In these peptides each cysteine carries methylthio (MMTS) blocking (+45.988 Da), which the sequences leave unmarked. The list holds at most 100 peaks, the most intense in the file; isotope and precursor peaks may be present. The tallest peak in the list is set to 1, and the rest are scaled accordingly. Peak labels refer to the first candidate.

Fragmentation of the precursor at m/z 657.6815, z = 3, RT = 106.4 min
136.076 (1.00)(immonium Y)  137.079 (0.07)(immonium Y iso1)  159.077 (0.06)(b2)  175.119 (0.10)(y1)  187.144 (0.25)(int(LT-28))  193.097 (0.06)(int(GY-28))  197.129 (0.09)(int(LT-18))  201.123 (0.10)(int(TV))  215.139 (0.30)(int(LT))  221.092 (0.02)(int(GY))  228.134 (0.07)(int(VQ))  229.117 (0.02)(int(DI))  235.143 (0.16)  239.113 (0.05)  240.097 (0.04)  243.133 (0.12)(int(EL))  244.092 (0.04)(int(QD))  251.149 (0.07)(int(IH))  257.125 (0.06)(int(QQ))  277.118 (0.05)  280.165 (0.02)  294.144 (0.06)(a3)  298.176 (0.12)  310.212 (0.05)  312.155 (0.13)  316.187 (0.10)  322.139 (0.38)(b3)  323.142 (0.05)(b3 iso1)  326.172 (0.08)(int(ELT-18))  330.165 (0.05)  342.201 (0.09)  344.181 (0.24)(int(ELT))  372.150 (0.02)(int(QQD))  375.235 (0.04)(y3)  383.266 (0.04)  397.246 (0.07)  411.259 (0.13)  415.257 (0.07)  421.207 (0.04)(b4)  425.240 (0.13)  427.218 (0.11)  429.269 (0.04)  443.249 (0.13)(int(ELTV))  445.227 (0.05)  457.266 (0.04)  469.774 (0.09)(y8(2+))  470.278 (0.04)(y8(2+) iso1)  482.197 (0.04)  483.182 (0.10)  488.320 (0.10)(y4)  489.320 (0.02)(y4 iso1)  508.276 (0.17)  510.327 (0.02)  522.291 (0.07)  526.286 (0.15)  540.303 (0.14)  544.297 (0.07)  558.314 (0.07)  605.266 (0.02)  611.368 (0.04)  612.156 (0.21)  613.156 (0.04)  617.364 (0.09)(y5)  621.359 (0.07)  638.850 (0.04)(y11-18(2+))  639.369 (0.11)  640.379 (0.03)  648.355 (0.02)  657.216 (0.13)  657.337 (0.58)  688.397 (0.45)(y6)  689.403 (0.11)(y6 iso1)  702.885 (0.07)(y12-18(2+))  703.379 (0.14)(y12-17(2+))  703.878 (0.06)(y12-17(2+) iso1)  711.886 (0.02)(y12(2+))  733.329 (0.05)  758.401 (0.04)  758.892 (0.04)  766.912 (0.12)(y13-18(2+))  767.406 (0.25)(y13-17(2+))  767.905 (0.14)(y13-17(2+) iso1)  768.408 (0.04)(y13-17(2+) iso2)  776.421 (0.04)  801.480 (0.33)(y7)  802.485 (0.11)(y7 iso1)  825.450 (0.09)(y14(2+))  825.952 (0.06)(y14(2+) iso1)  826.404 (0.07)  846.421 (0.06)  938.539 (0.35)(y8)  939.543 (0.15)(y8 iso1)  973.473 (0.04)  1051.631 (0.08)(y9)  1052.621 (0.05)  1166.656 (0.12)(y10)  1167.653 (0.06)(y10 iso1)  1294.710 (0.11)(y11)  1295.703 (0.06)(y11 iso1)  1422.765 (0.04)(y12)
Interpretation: TGYVQQQDIHIAELTVR (99%)
Theoretical neutral mass: 1970.0221 Da
Bond coverage: 14 of 16
Precursor neutral mass: 1970.023 Da
Order not fixed by the main ion series: T1-G2, T15-V16

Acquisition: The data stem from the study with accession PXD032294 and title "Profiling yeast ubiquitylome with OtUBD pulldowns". Species sampled: Saccharomyces cerevisiae. Conditions of this sample: material: whole cell lysate, affinity pulldown eluate; medium: YPD; time: mid-exponential phase. Proteolytic enzyme: trypsin. Spectra from Q Exactive.